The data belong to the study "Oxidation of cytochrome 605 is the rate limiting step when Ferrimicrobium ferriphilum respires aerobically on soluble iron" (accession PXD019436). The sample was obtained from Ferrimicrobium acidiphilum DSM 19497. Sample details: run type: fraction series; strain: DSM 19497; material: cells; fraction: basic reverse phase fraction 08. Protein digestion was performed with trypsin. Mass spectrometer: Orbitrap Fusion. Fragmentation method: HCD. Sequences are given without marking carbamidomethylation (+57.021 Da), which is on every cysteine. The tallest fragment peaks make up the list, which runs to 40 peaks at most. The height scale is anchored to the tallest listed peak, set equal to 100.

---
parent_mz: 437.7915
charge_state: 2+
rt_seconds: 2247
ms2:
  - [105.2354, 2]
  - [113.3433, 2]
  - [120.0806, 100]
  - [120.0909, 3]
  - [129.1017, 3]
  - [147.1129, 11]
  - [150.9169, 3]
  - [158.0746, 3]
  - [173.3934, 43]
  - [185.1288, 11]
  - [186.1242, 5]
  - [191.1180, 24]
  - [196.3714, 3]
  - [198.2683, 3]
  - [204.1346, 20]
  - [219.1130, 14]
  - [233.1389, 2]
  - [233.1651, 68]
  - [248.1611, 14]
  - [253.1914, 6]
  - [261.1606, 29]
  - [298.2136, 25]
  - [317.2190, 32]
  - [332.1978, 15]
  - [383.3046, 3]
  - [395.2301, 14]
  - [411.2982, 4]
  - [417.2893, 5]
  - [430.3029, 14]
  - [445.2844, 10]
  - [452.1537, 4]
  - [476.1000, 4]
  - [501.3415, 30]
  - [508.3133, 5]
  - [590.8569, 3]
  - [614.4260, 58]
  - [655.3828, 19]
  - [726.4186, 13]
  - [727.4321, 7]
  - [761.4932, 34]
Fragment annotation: 147.11 = y1, 204.13 = y2, 317.22 = y3, 430.30 = y4, 501.34 = y5, 614.43 = y6, 761.49 = y7, 261.16 = b2, 445.28 = b4, 129.10 = y1-H2O, 186.12 = y2-H2O, 233.17 = a2, 417.29 = a4, 185.13 = int IA, 298.21 = int IAL, 332.20 = int FIA, 411.30 = int IALL, 120.08 = imm F
Putative IDs:
* IFIALLGK: almost certain, 99%
Formula: C44H75N9O9
Matched intensity: 71%
Bond coverage: 7 of 7
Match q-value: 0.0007
Protein's organism: Ferrimicrobium acidiphilum
Residues whose order the peaks leave open: none